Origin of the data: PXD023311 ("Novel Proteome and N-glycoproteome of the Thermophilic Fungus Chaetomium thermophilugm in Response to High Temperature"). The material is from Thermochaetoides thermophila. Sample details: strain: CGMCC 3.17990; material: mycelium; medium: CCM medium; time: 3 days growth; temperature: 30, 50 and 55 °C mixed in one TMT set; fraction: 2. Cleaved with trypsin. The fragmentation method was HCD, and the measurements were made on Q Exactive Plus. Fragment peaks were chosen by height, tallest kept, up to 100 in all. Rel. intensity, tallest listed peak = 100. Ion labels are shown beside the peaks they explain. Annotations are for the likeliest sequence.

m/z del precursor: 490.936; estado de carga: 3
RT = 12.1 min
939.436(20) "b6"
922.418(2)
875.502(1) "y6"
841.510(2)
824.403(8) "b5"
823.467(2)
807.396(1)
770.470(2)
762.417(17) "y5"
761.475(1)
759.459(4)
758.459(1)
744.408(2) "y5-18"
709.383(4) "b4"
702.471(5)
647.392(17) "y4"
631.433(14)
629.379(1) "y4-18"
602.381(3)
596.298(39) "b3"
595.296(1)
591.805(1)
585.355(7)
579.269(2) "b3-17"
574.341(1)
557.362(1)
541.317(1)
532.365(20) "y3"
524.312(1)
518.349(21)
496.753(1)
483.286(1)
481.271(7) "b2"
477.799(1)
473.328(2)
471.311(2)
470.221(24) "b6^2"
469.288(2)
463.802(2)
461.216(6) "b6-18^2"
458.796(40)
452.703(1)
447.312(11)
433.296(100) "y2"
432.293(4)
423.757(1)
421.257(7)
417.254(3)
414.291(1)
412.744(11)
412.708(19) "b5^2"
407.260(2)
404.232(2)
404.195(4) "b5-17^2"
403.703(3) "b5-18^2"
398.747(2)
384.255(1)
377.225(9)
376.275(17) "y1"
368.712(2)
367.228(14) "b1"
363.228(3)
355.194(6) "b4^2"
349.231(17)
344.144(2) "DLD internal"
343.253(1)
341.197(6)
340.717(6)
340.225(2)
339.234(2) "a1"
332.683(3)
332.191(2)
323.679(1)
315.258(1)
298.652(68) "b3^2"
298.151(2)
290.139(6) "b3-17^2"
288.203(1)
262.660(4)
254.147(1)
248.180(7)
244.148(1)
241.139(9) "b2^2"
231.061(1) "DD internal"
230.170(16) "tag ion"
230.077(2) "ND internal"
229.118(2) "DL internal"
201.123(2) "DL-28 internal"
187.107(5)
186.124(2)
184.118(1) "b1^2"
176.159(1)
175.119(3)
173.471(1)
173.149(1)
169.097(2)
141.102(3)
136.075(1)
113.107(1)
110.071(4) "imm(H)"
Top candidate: [TMT6plex]-HNDLDDVGK[TMT6plex] (confidence 0.99)
Molecular formula: C57[13C]8H105N15[15N]2O21
Calculated mass: 1469.7880 Da
Share of listed intensity explained: 63%
Bonds covered: 8 of 8
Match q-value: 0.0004
Protein's organism: Chaetomium thermophilum